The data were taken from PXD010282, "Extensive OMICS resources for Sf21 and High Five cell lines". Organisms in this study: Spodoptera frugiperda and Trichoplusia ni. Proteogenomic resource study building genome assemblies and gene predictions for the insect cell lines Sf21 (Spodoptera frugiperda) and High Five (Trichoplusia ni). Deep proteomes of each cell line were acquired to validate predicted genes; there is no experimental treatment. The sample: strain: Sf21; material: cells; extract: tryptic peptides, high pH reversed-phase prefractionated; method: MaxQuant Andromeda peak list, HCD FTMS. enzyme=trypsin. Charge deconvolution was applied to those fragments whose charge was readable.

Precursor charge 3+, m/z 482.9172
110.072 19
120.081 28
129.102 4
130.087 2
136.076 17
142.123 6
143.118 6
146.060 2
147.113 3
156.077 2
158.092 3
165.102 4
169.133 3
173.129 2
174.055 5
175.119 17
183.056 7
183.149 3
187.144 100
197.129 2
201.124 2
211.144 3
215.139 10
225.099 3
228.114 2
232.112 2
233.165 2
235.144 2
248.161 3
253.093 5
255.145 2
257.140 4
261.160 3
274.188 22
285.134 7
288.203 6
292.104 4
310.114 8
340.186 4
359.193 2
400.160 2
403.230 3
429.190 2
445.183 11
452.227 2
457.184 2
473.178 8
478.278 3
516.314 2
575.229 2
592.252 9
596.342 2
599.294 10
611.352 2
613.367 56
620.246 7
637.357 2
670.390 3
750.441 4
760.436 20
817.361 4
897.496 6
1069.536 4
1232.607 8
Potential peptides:
- TIYGDHFPIEVR	99%
Formula: C67H99N17O19; Neutral mass: 1445.730 Da; Order not fixed by the main ion series: T1-I2, G4-D5
Peak assignments: 110.07 is imm. H; 120.08 is imm. F; 136.08 is imm. Y; 158.09 is y1-NH3; 175.12 is y1; 183.15 is PI-CO internal; 187.14 is a2; 197.13 is b2-H2O; 211.14 is PI internal; 215.14 is b2; 225.10 is DH-CO internal; 253.09 is DH internal; 257.14 is HF-CO internal; 274.19 is y2; 285.13 is HF internal; 310.11 is GDH internal; 340.19 is PIE internal; 400.16 is DHF internal; 403.23 is y3; 457.18 is GDHF internal; 473.18 is YGDH internal; 516.31 is y4; 596.34 is y5-NH3; 613.37 is y5; 760.44 is y6; 897.50 is y7; 1069.54 is y9; 1232.61 is y10